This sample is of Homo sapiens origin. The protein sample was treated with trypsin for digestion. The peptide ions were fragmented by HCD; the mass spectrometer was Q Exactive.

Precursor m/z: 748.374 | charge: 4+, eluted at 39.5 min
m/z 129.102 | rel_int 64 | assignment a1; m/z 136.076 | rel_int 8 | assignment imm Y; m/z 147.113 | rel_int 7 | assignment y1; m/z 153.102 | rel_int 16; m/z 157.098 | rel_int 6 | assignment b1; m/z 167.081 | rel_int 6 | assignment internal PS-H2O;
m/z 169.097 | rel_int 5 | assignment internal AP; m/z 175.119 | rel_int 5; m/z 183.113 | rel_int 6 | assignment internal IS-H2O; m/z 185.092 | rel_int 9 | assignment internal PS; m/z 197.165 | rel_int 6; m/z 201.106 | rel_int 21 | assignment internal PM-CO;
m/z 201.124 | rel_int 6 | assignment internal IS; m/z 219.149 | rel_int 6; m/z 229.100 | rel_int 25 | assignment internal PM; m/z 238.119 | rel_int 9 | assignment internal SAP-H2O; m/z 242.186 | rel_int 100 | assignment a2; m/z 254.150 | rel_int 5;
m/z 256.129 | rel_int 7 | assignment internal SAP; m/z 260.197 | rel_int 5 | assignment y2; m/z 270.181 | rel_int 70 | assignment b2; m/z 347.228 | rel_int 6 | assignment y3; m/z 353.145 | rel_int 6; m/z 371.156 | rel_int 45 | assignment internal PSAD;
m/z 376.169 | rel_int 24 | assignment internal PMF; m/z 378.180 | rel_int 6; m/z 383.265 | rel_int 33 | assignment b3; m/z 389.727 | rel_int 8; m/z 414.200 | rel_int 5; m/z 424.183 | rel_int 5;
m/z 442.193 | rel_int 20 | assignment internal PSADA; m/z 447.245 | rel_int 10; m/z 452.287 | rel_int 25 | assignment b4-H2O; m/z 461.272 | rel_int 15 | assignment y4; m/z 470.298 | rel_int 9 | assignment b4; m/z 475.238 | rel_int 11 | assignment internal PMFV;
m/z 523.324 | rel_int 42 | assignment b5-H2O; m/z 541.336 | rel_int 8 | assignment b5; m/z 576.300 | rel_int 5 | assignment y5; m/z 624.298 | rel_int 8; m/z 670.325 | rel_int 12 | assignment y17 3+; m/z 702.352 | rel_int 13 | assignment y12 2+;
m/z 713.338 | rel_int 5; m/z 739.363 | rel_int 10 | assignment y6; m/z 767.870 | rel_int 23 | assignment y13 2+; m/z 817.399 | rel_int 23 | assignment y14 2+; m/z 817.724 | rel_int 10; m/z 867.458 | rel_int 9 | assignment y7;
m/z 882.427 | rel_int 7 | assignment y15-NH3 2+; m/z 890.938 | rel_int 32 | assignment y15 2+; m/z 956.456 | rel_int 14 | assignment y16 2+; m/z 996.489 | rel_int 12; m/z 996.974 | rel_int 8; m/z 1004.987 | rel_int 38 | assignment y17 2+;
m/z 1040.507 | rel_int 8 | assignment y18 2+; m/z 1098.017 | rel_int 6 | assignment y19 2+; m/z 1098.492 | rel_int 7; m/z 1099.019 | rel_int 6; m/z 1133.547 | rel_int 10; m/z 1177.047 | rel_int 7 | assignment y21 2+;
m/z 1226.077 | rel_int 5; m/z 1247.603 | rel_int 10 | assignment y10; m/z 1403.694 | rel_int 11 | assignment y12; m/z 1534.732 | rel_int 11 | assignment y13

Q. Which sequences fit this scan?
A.
#1 (+57.02)-VIISAPSADAPMFVMGVNHEKYDNSLK (90%)

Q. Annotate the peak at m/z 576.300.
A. Peak at m/z 576.300, assigned y5: the last 5 residues (DNSLK), charge 1+.

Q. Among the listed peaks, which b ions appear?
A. b1, b2, b3, b4 and b5.

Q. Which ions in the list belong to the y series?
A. y1, y2, y3, y4, y5, y6, y7, y10, y12, y13, y14, y15, y16, y17, y18, y19 and y21.

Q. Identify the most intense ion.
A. Ion a2 is the peak at m/z 242.186: the first 2 residues (VI), charge 1+, minus CO.